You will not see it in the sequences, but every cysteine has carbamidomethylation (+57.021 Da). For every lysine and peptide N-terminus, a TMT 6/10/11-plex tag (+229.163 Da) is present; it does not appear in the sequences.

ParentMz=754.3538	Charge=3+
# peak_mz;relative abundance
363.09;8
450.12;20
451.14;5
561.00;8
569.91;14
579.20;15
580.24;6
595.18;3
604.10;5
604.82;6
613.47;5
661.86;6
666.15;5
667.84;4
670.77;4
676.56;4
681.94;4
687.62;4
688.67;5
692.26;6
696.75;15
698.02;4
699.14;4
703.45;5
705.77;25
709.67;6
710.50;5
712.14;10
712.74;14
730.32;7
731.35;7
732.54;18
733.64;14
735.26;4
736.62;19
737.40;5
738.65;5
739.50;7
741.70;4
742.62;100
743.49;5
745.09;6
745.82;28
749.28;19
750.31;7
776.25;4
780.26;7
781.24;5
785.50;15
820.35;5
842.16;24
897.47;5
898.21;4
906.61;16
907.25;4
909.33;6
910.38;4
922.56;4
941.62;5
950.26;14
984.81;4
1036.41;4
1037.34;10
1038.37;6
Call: AQS(ph)LAEQTSDTAGLESSTR
Confidence: probable
Explained intensity: 37%
Bonds covered: 11 of 18
Species: Homo sapiens
Precursor neutral mass: 2260.040 Da
Peak assignments: 363.09 = y3 | 450.12 = y4 | 451.14 = y4 M+1 | 569.91 = b8^2 | 579.20 = y5 | 580.24 = y5 M+1 | 712.14 = b11-H2O^2 | 736.62 = b13-H3PO4^2 | 749.28 = y7 | 750.31 = y7 M+1 | 780.26 = b5 | 785.50 = b13^2 | 820.35 = y8 | 842.16 = b14^2 | 906.61 = b15^2 | 909.33 = b6 | 910.38 = b6 M+1 | 950.26 = b16^2 | 1036.41 = y10 | 1037.34 = b7 | 1038.37 = b7 M+1

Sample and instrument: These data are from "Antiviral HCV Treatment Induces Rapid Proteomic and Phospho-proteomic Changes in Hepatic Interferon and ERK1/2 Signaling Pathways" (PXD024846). The origin of the sample is Homo sapiens. The sample: material: liver biopsy; clinical group: chronic hepatitis C virus infection; treatment: before and after direct-acting antiviral therapy mixed in TMT plex. Spectra from Orbitrap Fusion. The fragment scans are low resolution (about ±0.5 m/z).